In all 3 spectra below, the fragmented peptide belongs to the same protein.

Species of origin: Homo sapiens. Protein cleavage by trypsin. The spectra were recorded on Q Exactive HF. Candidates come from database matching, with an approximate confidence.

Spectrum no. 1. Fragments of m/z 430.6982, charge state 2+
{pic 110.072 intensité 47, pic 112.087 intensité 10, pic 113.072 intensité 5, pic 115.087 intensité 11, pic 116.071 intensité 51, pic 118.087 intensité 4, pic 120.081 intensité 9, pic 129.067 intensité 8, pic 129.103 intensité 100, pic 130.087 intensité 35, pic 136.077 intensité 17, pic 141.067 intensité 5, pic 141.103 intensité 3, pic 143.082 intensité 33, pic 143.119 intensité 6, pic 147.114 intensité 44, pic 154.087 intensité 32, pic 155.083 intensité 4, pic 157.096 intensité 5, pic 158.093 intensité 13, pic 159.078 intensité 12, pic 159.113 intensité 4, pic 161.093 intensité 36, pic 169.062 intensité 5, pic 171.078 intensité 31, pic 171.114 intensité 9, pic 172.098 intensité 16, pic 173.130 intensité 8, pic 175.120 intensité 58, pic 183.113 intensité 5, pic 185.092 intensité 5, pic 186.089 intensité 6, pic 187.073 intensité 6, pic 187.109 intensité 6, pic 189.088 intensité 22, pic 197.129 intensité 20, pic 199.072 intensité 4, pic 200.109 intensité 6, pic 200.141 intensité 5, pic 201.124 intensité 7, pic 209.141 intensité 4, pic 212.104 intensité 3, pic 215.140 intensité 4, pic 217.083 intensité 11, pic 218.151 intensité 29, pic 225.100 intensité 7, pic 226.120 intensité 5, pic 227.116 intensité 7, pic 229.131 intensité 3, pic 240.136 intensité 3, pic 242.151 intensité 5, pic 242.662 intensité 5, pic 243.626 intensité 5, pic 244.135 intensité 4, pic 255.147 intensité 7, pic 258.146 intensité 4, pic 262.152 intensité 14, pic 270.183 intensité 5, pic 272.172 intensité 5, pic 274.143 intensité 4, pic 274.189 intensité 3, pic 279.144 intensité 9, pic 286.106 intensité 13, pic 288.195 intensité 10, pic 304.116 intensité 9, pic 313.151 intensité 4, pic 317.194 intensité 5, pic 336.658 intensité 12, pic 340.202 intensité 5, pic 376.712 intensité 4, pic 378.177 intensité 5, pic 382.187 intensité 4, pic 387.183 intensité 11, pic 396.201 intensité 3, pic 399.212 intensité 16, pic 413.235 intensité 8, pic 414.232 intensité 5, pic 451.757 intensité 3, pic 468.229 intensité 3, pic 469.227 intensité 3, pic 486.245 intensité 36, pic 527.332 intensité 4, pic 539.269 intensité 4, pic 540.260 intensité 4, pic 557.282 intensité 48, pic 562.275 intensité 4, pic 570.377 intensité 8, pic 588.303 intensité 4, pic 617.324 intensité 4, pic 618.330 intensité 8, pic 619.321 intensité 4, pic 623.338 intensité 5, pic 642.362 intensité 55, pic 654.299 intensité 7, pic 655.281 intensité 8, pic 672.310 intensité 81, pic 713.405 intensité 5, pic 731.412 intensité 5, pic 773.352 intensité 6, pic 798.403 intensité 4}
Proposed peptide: STDASHSR
ID confidence: 99%
Fragment assignments: 672.310 -> y(6), 175.120 -> y(1), 557.282 -> y(5), 110.072 -> immonium H, 486.245 -> y(4), 161.093 -> a(2), 171.078 -> b(2)-H2O, 189.088 -> b(2), 399.212 -> y(3), 262.152 -> y(2), 158.093 -> y(1)-NH3, 286.106 -> b(3)-H2O, 336.658 -> y(6)++, 387.183 -> y(7)++, 112.087 -> immonium R-NH3, 279.144 -> y(5)++, 304.116 -> b(3), 655.281 -> y(6)-NH3, 654.299 -> y(6)-H2O, 773.352 -> y(7), 243.626 -> y(4)++, 378.177 -> y(7)-H2O++, 382.187 -> y(3)-NH3, 539.269 -> y(5)-H2O, 540.260 -> y(5)-NH3, 468.229 -> y(4)-H2O

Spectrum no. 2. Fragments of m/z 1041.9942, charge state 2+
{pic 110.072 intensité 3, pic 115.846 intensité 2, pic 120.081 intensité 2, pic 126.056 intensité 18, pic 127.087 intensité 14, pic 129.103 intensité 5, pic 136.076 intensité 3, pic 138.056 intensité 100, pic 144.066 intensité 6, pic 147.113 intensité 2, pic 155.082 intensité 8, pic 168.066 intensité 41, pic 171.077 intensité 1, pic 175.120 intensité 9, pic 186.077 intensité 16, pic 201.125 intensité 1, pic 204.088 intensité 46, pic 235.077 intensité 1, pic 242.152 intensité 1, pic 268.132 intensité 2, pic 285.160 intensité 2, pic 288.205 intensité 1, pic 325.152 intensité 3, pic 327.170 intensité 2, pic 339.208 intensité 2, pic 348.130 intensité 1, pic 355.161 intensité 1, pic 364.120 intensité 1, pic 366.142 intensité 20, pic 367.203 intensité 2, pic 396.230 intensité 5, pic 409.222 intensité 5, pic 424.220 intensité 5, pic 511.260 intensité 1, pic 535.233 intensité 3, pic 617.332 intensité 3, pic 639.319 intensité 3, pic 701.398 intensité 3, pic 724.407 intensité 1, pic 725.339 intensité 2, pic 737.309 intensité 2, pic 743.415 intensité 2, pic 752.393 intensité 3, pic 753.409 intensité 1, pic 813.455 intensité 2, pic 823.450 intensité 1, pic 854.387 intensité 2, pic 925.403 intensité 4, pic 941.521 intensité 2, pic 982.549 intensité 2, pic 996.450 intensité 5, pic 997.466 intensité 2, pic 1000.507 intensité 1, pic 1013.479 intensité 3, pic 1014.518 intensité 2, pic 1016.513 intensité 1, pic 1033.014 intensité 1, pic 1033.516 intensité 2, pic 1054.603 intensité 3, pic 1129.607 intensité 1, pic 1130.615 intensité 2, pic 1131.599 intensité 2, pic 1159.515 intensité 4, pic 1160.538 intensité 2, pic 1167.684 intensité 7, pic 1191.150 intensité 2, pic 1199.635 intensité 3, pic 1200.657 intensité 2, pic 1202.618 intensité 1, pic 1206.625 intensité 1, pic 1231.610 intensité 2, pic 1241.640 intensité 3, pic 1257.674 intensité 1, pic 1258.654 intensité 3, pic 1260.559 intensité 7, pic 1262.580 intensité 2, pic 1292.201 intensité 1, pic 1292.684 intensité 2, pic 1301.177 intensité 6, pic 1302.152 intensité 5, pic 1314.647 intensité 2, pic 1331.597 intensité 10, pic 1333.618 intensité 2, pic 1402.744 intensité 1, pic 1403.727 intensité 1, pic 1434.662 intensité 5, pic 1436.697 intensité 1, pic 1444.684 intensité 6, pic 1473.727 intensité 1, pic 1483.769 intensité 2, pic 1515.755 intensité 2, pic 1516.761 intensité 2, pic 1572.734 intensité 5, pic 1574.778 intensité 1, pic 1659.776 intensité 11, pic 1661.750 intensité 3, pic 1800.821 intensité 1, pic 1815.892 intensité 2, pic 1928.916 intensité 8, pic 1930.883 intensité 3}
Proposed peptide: GPP(+15.99)GVSGALATYAAENSDSFR
ID confidence: 90%
Fragment assignments: 127.087 -> a(2), 1659.776 -> y(16), 1331.597 -> y(12), 175.120 -> y(1), 1928.916 -> y(19), 155.082 -> b(2), 1260.559 -> y(11), 1444.684 -> y(13), 1572.734 -> y(15), 424.220 -> b(5), 409.222 -> y(3), 996.450 -> y(9), 396.230 -> a(5), 1159.515 -> y(10), 925.403 -> y(8), 325.152 -> b(4), 136.076 -> immonium Y, 752.393 -> b(9), 1013.479 -> y(20)++, 639.319 -> b(8), 120.081 -> immonium F, 268.132 -> b(3), 854.387 -> y(7), 725.339 -> y(6), 367.203 -> int. PP(+15.99)GV, 1815.892 -> y(18), 823.450 -> b(10), 242.152 -> int. GAL, 511.260 -> b(6), 724.407 -> a(9)

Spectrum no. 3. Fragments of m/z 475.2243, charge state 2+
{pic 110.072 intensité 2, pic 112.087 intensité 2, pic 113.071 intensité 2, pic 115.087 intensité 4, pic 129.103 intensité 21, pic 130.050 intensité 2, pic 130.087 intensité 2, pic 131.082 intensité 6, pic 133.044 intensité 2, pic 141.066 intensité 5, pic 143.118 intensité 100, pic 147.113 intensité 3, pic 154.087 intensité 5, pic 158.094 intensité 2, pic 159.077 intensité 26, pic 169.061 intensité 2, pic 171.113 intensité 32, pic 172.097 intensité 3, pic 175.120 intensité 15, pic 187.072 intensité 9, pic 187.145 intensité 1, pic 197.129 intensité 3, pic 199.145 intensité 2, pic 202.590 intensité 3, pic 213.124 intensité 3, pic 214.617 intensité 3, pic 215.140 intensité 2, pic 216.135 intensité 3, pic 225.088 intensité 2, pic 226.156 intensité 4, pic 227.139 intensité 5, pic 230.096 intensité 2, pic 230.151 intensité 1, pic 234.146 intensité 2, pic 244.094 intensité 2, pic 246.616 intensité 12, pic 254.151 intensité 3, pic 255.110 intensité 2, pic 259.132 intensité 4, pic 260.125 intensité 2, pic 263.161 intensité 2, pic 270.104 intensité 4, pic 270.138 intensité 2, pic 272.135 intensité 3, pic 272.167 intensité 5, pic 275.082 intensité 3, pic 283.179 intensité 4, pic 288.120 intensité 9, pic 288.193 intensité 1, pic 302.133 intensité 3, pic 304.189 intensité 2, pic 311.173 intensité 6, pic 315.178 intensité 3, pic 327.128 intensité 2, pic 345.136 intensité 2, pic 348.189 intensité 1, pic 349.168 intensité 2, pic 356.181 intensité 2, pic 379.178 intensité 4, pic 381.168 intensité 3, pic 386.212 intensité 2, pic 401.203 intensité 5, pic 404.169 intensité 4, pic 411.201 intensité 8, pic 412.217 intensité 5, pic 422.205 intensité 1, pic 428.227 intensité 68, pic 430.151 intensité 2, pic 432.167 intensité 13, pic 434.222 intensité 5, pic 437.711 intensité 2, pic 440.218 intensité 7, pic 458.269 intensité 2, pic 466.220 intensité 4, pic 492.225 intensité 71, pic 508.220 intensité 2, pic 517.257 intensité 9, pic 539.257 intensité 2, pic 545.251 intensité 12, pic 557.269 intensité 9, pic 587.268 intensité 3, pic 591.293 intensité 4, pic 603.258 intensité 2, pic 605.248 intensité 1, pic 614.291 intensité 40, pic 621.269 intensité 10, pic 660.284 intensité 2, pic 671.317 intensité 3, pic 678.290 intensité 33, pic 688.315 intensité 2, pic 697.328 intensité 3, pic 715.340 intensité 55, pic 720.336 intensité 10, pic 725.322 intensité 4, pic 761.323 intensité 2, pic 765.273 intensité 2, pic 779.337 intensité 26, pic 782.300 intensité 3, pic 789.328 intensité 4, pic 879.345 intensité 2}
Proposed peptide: GLTGEP(+15.99)GM(+15.99)R
ID confidence: 90%
Fragment assignments: 143.118 -> a(2), 492.225 -> y(4), 428.227 -> y(4)-CH4SO, 715.340 -> y(7)-CH4SO, 614.291 -> y(6)-CH4SO, 678.290 -> y(6), 171.113 -> b(2), 159.077 -> int. TG, 779.337 -> y(7), 175.120 -> y(1), 246.616 -> y(4)++, 621.269 -> y(5), 288.120 -> int. TGE, 557.269 -> y(5)-CH4SO, 187.072 -> int. GE, 440.218 -> b(5)-H2O, 311.173 -> b(4)-H2O, 131.082 -> int. TG-CO, 401.203 -> int. LTGE, 141.066 -> int. TG-H2O, 379.178 -> y(3), 466.220 -> prec-H2O++, 302.133 -> y(5)-H2O++, 254.151 -> b(3)-H2O, 381.168 -> y(7)-H2O++, 315.178 -> y(3)-CH4SO, 197.129 -> int. LT-H2O, 214.617 -> y(4)-CH4SO++, 215.140 -> int. LT, 169.061 -> int. GE-H2O, 158.094 -> y(1)-NH3, 112.087 -> immonium R-NH3, 437.711 -> y(8)-H2O++, 761.323 -> y(7)-H2O, 660.284 -> y(6)-H2O, 603.258 -> y(5)-H2O, 187.145 -> int. LT-CO

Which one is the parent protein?
Collagen alpha-1(XVII) chain (COL17A1, Q9UMD9).

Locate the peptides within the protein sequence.
GLTGEPGMR (719-727), GPPGVSGALATYAAENSDSFR (1227-1247), STDASHSR (1283-1290).

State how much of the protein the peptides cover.
The coverage comes to 38 of 1497 residues, or 3%.